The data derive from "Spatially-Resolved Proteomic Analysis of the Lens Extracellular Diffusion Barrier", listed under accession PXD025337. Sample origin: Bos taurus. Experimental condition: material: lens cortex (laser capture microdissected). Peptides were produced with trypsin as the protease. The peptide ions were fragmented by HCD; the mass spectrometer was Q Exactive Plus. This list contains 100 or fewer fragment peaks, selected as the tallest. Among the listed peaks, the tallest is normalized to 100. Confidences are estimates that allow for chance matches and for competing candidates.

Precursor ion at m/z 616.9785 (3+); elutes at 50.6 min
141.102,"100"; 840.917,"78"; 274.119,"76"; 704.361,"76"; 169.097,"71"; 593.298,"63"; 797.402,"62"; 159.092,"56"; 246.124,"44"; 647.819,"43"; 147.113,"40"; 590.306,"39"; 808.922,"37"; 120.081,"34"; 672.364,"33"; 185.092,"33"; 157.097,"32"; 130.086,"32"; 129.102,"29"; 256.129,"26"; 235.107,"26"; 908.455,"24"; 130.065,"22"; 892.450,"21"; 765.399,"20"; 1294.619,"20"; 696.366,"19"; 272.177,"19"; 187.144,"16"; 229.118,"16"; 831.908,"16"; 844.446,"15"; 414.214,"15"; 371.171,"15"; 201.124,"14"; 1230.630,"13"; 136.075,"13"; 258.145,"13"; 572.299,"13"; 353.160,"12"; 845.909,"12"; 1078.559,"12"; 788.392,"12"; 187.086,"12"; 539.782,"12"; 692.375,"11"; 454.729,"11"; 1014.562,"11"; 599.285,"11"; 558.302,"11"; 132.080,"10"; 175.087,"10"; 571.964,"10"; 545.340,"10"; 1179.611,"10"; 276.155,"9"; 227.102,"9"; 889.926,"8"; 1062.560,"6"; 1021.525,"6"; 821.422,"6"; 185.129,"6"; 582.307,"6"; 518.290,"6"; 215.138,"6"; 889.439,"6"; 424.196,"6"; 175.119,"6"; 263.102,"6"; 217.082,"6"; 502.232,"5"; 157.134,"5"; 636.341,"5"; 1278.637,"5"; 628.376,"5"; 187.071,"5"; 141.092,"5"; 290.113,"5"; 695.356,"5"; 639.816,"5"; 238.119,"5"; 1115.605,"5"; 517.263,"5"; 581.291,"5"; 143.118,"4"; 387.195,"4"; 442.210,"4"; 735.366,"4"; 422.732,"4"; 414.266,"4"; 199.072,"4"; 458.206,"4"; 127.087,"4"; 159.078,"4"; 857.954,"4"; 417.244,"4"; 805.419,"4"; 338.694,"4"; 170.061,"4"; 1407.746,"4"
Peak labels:
y1-18: 129.102
y1-17: 130.086
a2: 141.102
y1: 147.113
int(PS-28): 157.097
int(TG): 159.078
imm(W): 159.092
b2: 169.097
int(PS): 185.092
int(DT-18): 199.072
int(LS): 201.124
int(DT): 217.082
int(ID): 229.118
b3-18: 238.119
int(SW-28): 246.124
b3: 256.129
y2-18: 258.145
int(SW): 274.119
y2: 276.155
int(PSW-18): 353.160
int(PSW): 371.171
a4: 414.214
y7-64^2: 422.732
b4-18: 424.196
b4: 442.210
y7^2: 454.729
int(SWID): 502.232
y9^2: 539.782
y4: 545.340
y10^2: 590.306
y15^3: 593.298
int(PSWID): 599.285
y5-64: 628.376
y11^2: 647.819
y12-64^2: 672.364
y5: 692.375
y12-18^2: 695.356
y12^2: 704.361
y13-64^2: 765.399
y13-18^2: 788.392
y13^2: 797.402
y14-64^2: 808.922
y6: 821.422
y14-18^2: 831.908
y14^2: 840.917
y15^2: 889.439
y7: 908.455
y9-64: 1014.562
y9: 1078.559
y10-64: 1115.605
y10: 1179.611
y11-64: 1230.630
Top hit: APSWIDTGLSEM[Oxidation]RLEK
How sure: 99%
Formula: C80H129N21O27S
Intensity explained: 75%
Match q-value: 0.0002
Protein match: Alpha-crystallin B chain (CRYAB, P02510)
Protein positions: 57-72
Order taken from the database: G8-L9, R13-L14